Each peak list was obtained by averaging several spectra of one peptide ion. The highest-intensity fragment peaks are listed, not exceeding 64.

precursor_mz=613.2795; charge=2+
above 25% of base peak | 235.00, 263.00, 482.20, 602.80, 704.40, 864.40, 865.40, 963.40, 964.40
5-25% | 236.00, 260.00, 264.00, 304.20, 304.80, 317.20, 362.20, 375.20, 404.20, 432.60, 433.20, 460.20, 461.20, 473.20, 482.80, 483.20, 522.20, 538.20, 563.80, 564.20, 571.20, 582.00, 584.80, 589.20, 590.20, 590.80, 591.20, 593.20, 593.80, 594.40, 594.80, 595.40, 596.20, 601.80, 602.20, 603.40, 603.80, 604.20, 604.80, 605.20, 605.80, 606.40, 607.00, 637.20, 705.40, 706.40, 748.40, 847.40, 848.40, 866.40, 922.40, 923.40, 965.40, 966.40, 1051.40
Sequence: VYVC(cam)DEGVER (99%)
Modifications: carbamidomethylation on C4
Elemental formula: C51H80N14O19S
Bonds covered: 8 of 9
Residues whose order the peaks leave open: G7-V8
Explained peaks:
235.00 a2
263.00 b2
304.20 y2
362.20 b3
432.60 y7^2
460.20 y4
473.20 y8-H2O^2
482.20 y8^2
522.20 b4
563.80 y9^2
571.20 y5-H2O
589.20 y5
590.20 y5+i
604.20 p-H2O^2
637.20 b5
704.40 y6
705.40 y6+i
748.40 b6-H2O
847.40 y7-NH3
848.40 y7-NH3+i
864.40 y7
865.40 y7+i
922.40 b8
923.40 b8+i
963.40 y8
964.40 y8+i
1051.40 b9

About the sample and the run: Source species: Danio rerio. Frag. method: CID. The fragment scans are low resolution (about ±0.5 m/z).